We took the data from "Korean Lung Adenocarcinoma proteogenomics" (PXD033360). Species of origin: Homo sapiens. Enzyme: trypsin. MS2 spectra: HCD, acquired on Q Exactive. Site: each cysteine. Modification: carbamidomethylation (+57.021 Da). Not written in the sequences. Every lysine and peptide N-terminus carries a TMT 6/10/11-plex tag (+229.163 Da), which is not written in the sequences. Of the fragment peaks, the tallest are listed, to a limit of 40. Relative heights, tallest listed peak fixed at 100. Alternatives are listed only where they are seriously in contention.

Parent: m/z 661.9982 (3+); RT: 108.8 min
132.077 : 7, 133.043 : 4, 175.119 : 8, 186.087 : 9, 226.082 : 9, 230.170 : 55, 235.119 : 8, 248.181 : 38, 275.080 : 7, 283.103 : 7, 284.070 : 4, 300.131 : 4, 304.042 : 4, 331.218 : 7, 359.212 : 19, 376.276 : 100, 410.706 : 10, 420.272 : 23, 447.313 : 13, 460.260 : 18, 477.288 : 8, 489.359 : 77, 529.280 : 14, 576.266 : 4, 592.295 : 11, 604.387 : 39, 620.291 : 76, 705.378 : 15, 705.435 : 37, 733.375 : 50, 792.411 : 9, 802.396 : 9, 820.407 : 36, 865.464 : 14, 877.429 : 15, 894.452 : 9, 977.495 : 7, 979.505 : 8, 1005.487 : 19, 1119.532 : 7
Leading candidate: ETCLSGQNCTDIK
Certainty: near certain
Monoisotopic mass: 1982.9807 Da; Intensity explained: 80%; Bond coverage: 12 of 12; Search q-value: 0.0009; Precursor neutral mass: 1982.973 Da
Peaks accounted for: 133.043 -> immonium C(cam); 186.087 -> int GQ; 230.170 -> intact tag; 275.080 -> int NC; 300.131 -> int GQN; 331.218 -> a1; 359.212 -> b1; 376.276 -> y1; 460.260 -> b2; 489.359 -> y2; 592.295 -> a3; 604.387 -> y3; 620.291 -> b3; 705.378 -> a4; 705.435 -> y4; 733.375 -> b4; 792.411 -> a5; 802.396 -> b5-H2O; 820.407 -> b5; 865.464 -> y5; 877.429 -> b6; 977.495 -> a7; 979.505 -> y6; 1005.487 -> b7; 1119.532 -> b8